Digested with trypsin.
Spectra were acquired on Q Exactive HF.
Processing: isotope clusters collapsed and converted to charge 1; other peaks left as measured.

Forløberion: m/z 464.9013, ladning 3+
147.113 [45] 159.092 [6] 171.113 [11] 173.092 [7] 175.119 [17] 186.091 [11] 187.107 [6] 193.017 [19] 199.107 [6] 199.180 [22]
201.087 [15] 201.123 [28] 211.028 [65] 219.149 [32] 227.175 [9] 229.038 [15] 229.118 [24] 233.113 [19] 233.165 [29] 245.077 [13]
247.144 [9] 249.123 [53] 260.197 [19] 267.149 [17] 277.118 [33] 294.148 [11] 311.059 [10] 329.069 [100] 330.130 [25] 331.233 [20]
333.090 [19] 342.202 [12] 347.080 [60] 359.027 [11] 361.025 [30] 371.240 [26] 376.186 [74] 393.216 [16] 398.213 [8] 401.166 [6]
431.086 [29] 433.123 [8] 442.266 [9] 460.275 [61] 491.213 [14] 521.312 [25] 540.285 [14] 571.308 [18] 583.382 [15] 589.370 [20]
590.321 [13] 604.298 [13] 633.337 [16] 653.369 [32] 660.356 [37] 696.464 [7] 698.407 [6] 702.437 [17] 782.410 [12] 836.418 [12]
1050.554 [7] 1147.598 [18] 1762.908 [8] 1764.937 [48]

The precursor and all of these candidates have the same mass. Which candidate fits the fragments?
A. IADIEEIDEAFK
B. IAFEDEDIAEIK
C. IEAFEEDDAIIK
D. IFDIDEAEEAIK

Answer: D

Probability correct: 99%
Assigned peaks: y(1) at 147.113; y(2) at 260.197; y(3) at 331.233; y(4) at 460.275; y(6) at 660.356; b(3) at 376.186; b(5) at 604.298; y(4)-H2O at 442.266; y(5)-H2O at 571.308; a(2) at 233.165; internal EAE at 330.130; internal AEEA at 401.166; internal FDID at 491.213